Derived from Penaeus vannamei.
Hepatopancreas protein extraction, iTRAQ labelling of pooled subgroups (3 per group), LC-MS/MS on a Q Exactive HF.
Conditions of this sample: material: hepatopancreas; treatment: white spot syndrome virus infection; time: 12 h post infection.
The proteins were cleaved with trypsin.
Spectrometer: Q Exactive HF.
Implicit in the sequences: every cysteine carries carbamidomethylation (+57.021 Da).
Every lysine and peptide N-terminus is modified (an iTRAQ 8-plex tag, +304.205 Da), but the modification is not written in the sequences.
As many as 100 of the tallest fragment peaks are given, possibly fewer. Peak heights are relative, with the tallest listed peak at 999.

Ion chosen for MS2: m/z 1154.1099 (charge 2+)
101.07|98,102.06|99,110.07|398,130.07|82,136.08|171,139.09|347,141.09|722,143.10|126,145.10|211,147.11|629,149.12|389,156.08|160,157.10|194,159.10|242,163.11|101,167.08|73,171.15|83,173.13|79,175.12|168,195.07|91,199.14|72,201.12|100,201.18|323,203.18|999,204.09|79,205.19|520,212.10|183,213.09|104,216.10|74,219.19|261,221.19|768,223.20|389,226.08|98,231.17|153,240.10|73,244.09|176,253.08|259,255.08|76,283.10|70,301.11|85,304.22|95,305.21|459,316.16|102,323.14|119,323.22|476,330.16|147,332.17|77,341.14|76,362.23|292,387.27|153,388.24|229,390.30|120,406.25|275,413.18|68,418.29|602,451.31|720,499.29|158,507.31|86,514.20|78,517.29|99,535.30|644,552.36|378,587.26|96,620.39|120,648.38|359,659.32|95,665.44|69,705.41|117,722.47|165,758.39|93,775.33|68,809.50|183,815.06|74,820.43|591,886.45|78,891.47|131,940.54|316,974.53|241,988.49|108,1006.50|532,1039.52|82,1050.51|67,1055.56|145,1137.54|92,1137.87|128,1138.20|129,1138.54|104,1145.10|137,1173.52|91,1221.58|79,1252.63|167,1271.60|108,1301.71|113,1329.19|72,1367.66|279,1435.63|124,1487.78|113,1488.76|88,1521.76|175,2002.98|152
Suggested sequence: TELGDADFVDMSGLTK (99%)
Monoisotopic mass: 2306.1925 Da; Precursor mass error: +5.5 ppm; Stretches of unproven order: F8-V9
Fragment assignments: y1 451.31; y2 552.36; y3 665.44; y4 722.47; y5 809.50; y6 940.54; y7 1055.56; y9 1301.71; y11 1487.78; b1 406.25; b2 535.30; b3 648.38; b4 705.41; b5 820.43; b6 891.47; b7 1006.50; b9 1252.63; b10 1367.66; b2-H2O 517.29; b7-H2O 988.49; a2 507.31; a3 620.39; precursor-H2O²⁺ 1145.10; internal GDA 244.09; Imm-E 102.06